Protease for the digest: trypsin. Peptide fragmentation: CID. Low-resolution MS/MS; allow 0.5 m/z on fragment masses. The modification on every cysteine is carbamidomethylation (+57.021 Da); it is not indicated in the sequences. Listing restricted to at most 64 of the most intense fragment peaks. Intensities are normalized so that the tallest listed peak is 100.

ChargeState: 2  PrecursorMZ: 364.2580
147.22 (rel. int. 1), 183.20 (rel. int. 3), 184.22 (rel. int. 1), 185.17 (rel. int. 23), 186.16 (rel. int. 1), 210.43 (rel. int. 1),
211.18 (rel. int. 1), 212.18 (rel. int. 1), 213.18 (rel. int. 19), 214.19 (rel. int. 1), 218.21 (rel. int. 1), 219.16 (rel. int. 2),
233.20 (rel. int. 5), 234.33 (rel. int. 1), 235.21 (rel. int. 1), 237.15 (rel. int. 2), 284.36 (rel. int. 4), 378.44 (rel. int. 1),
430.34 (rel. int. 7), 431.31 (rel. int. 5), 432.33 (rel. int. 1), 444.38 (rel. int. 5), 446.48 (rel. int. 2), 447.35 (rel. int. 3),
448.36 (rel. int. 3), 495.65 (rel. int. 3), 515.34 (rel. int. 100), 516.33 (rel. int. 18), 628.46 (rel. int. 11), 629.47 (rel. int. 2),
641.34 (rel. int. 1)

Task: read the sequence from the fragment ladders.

With a charge of 2+, the precursor at m/z 364.2580 amounts to 726.501 Da as a neutral molecule.

y series, read from the C-terminus, beginning at water plus a proton (19.018):
y2 218.21: +199.19 = tentatively A + K/Q, order unknown
y4 444.38: +226.17 = tentatively E + P, or L/I + L/I, order unknown
y5 515.34: +70.96 = A
y6 628.46: +113.12 = L/I
Delta mass, final y ion to intact peptide (MH+): 99.05 = V

b ladder, read from the N-terminal end, beginning with a proton (1.007):
b2 213.18: +212.17 = tentatively D + P, or L/I + V, order unknown
b3 284.36: +71.18 = A

These singly charged ions give only part of the sequence: VLA(226.17 Da)(199.19 Da). Mass does not tell L from I, so L stands for either.

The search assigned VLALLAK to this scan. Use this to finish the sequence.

LL weighs 226.168, for the gap of 226.17.
AK weighs 199.132, for the gap of 199.19.
Calculated mass 726.500 Da; observed 726.501 Da.

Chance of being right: 0.99
Ions assigned:
a2: 185.17
b2: 213.18
y2: 218.21
b3: 284.36
y4: 444.38
y5: 515.34
y5 isotope: 516.33
y6: 628.46
y6 isotope: 629.47